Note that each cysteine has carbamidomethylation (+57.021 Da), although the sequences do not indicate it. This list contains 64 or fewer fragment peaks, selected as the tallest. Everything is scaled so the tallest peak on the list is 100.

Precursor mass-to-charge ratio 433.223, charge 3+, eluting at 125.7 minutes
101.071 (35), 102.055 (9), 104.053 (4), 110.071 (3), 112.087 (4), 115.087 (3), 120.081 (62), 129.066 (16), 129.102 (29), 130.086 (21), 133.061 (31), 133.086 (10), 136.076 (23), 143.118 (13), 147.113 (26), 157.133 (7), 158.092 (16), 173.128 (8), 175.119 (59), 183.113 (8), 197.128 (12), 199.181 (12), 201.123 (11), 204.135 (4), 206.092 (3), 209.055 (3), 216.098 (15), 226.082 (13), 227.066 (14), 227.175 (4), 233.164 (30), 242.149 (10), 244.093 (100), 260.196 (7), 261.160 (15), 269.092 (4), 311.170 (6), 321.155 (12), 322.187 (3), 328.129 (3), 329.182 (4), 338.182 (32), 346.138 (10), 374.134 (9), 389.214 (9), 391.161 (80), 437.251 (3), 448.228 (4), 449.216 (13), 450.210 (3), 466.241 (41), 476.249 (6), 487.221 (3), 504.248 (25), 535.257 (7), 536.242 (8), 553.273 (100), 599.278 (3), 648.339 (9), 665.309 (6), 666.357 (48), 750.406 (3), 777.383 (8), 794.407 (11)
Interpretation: DQFLQLSQYR
P(correct): 99%
Mods: none | Calculated mass: 1296.6463 Da | Share of listed intensity explained: 74% | Bonds covered: 8 of 9 | Taxon: Homo sapiens
Peak assignments: 244.093 (b2); 553.273 (y4); 391.161 (b3); 120.081 (immonium F); 175.119 (y1); 666.357 (y5); 466.241 (y3); 101.071 (immonium Q); 338.182 (y2); 233.164 (int(FL-CO)); 504.248 (b4); 136.076 (immonium Y); 158.092 (y1-NH3); 261.160 (int(FL)); 216.098 (a2); 227.066 (b2-NH3); 226.082 (b2-H2O); 449.216 (y3-NH3); 321.155 (y2-NH3); 201.123 (int(LS)); 242.149 (int(LQ)); 374.134 (b3-NH3); 777.383 (y6-NH3); 183.113 (int(LS-H2O)); 536.242 (y4-NH3); 173.128 (int(LS-CO)); 535.257 (y4-H2O); 311.170 (int(QLS-H2O)); 476.249 (a4); 112.087 (immonium R-NH3); 448.228 (y3-H2O); 329.182 (int(QLS)); 487.221 (b4-NH3)

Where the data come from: The sample comes from Homo sapiens. Experimental condition: material: colorectal tissue, microdissected cells (FFPE); clinical group: adenoma. The digest was prepared with trypsin. Fragmentation technique: HCD.